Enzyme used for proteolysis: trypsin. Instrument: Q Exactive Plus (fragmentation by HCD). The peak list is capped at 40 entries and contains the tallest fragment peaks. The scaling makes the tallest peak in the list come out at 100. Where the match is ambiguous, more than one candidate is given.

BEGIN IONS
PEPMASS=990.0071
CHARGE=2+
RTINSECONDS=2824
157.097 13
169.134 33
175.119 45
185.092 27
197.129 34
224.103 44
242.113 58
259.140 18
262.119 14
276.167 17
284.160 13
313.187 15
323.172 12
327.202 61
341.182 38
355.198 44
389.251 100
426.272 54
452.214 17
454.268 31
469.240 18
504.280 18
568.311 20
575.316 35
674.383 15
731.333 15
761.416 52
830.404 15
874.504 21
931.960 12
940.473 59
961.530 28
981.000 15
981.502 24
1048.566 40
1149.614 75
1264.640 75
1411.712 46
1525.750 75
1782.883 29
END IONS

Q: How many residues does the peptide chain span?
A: Number of residues: 19.

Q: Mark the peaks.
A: 175.119 (y1), 276.167 (y2), 389.251 (y3), 504.280 (y4), 575.316 (y5), 674.383 (y6), 761.416 (y7), 874.504 (y8), 961.530 (y9), 1048.566 (y10), 1149.614 (y11), 1264.640 (y12), 1411.712 (y13), 1525.750 (y14), 1782.883 (y17), 940.473 (y18(2+)), 197.129 (b2), 284.160 (b3), 341.182 (b4), 454.268 (b5), 568.311 (b6), 830.404 (b8), 259.140 (y2-NH3), 931.960 (y18-NH3(2+)), 323.172 (b4-H2O), 169.134 (a2), 313.187 (a4), 426.272 (a5), 981.000 (precursor-H2O(2+)), 981.502 (precursor-NH3(2+)), 157.097 (int PS-CO), 185.092 (int PS), 224.103 (int PSG-H2O), 242.113 (int PSG), 262.119 (int NF), 355.198 (int PSGI), 469.240 (int PSGIN)

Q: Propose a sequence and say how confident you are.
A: VPSGINFDTSSLSVADLTR, probability 0.99

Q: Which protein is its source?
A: Nuclear pore complex protein DDB_G0274915 (DDB_G0274915, Q555D2), residues 160 to 178.

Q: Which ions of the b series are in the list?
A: b2, b3, b4, b5, b6 and b8.

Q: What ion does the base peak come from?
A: You are looking at y3 at m/z 389.251, which corresponds to the last 3 residues (LTR), charge 1+.